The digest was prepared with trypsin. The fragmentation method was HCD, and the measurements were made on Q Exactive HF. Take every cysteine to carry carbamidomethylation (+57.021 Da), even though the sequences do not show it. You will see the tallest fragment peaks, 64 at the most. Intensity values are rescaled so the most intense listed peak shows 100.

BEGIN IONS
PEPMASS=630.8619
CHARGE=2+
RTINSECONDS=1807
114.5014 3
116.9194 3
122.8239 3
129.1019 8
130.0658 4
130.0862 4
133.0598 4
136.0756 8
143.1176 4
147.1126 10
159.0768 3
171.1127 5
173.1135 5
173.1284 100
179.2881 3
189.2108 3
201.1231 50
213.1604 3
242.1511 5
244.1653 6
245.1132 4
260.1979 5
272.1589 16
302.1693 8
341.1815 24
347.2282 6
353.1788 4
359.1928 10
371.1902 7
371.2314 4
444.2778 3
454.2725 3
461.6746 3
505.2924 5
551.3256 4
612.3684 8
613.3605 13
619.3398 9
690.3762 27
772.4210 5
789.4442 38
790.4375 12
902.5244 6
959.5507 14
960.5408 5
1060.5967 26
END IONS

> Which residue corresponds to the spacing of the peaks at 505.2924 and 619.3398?
The gap is 114.0474, which matches asparagine (N), residue mass 114.0429.

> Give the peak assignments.
ion	m/z
y1-H2O+	129.10
y1-NH3+	130.09
int(GI-CO)	143.12
y1+	147.11
int(TG)	159.08
int(GI)	171.11
a2+	173.13
b2+	201.12
int(IV)	213.16
int(ITG)	272.16
b3+	302.17
b4-H2O+	341.18
y3+	347.23
b4+	359.19
y5+	505.29
y6+	619.34
y7+	690.38
y8-NH3+	772.42
y8+	789.44
y9+	902.52
y10+	959.55
y11+	1060.60

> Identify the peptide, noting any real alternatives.
SITGIVANGTTVK - 0.99